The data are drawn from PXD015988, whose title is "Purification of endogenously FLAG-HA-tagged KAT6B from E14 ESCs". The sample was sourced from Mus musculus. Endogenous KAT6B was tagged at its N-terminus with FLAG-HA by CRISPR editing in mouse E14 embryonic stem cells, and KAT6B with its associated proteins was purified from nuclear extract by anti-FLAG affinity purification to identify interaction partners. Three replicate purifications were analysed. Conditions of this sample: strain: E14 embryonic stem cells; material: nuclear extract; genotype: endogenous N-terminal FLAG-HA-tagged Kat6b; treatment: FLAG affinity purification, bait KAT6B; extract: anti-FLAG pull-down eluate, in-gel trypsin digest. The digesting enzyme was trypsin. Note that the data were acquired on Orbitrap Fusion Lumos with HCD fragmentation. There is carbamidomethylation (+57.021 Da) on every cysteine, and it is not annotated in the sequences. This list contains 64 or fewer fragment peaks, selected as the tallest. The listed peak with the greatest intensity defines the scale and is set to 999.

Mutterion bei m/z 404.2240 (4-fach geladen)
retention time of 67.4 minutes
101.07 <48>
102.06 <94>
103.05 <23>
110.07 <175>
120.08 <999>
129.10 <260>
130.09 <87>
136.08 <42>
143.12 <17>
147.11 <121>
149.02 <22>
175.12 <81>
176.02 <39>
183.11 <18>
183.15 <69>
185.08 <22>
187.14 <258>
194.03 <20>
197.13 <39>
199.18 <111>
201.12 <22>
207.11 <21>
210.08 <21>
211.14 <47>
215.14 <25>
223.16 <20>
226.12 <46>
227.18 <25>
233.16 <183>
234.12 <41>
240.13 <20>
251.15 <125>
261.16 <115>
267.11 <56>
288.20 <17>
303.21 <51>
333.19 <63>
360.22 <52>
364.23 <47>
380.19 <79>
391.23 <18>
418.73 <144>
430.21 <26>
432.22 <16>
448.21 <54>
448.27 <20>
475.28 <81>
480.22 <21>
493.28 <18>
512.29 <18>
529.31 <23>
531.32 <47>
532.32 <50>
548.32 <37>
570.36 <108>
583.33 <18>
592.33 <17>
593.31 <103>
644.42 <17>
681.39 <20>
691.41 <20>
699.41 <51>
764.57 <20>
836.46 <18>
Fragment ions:
101.07	a1
102.06	E immonium
110.07	H immonium
120.08	F immonium
175.12	y1
261.16	y6+++
303.21	y2
391.23	y6++
432.22	b4
448.27	y7++
531.32	y4
548.32	y9++
583.33	y10-NH3++
644.42	y5
First choice: QGVFSSLNHIVEKR - secure, 99%
PTMs: none | Formula: C71H116N22O21 | Error: -1.0 ppm | Cleavages seen: 8 of 13 | Order taken from the database: Q1-F4, S6-L7, V11-E12
Another precursor seems to contribute: FLLHEPIVNK, charge 3, m/z 403.90; its peaks: y1 147.11, y3 360.22, y5 570.36, y6 699.41, y7 836.46